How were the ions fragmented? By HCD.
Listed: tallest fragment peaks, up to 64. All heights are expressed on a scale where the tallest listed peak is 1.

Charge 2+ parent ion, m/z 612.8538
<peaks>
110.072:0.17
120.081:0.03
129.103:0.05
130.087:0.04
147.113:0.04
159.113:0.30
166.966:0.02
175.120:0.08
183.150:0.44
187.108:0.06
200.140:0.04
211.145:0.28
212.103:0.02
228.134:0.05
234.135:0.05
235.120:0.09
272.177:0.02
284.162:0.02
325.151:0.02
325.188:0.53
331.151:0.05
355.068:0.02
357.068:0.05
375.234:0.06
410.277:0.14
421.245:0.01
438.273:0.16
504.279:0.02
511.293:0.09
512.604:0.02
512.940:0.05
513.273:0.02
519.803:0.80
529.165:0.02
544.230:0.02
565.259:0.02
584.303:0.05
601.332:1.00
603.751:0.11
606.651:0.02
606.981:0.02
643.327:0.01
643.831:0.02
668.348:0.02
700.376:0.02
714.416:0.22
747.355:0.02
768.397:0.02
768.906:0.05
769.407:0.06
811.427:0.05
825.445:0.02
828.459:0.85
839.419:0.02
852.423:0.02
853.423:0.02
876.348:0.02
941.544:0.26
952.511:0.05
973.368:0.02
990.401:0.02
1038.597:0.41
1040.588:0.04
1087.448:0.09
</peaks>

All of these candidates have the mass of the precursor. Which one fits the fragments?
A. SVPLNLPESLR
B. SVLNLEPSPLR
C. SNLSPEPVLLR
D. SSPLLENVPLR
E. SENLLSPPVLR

A fits best. How many b and y ions does each candidate match? 12 for A, 4 for B, 1 for C, 1 for D and 1 for E.

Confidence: 0.99
Fragment matches: y1 175.120, y3 375.234, y4 504.279, y5 601.332, y6 714.416, y7 828.459, y8 941.544, y9 1038.597, y9^2 519.803, b2 187.108, b3 284.162, b5 511.293, y5-17 584.303, y7-17 811.427, a2 159.113, PL-28 internal 183.150, LN-28 internal 200.140, PL internal 211.145, LN internal 228.134, PLN internal 325.188, PLNL internal 438.273